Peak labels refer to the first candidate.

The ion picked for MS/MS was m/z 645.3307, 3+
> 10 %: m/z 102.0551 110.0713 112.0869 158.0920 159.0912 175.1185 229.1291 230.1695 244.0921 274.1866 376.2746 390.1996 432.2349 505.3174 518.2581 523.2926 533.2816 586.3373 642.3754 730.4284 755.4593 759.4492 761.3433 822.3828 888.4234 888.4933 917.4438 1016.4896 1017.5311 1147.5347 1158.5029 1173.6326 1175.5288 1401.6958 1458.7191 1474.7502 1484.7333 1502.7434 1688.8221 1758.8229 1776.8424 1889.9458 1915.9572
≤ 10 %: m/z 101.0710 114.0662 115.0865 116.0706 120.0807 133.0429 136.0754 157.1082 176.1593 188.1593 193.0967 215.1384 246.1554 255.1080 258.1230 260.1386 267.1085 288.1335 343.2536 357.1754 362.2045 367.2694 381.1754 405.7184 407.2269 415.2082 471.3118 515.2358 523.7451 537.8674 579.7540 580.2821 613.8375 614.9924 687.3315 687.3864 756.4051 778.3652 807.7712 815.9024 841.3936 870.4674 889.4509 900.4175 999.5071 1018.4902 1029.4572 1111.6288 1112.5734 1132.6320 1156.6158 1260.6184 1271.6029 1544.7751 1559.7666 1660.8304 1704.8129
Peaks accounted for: 175.1185 = y1 +R | 246.1554 = y2 +A | 432.2349 = y3 +W | 533.2816 = y4 +T | 759.4492 = y6 +LL | 888.4933 = y7 +E | 1017.5311 = y8 +E | 1173.6326 = y9 +R | 1544.7751 = y12 +QQD | 390.1996 = b1 +[TMT6plex]-C[Carbamidomethyl] | 518.2581 = b2 +Q | 761.3433 = b4 +QD | 917.4438 = b5 +R | 523.7451 = b6++ +E | 1175.5288 = b7 +E | 1401.6958 = b9 +LL | 1502.7434 = b10 +T | 1688.8221 = b11 +W | 157.1082 = y1-H2O | 158.0920 = y1-NH3 | 229.1291 = y2-NH3 | 415.2082 = y3-NH3 | 1156.6158 = y9-NH3 | 900.4175 = b5-NH3 | 1029.4572 = b6-NH3 | 515.2358 = b6-NH3++ | 1158.5029 = b7-NH3 | 579.7540 = b7-NH3++ | 1484.7333 = b10-H2O | 362.2045 = a1 | 889.4509 = a5 | 1147.5347 = a7 | 1474.7502 = a10 | 1660.8304 = a11 | 215.1384 = int(LT) | 244.0921 = int(QD) | 258.1230 = int(WA) | 260.1386 = int(TW-CO) | 288.1335 = int(TW) | 101.0710 = Imm-Q | 102.0551 = Imm-E | 112.0869 = Imm-R-NH3 | 133.0429 = Imm-C(cam) | 159.0912 = Imm-W | 230.1695 = cleaved tag
Peptide call: [TMT6plex]-C[Carbamidomethyl]QQDREELLTWAR (confidence 99%)
PTMs: a TMT 6/10/11-plex tag on the N-terminus and carbamidomethylation on C1; Monoisotopic mass: 1932.9679 Da; Error: +1.2 ppm; From protein: Uncharacterized protein (NEMVEDRAFT_v1g119279, A7SI82); Protein's organism: Nematostella vectensis; Stretches of unproven order: Q3-D4

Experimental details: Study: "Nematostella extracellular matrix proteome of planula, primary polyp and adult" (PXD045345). The biological source of the sample is Nematostella vectensis. Recorded for this sample: material: decellularized mesoglea (extracellular matrix). Proteins were proteolysed with trypsin. MS used: Q Exactive.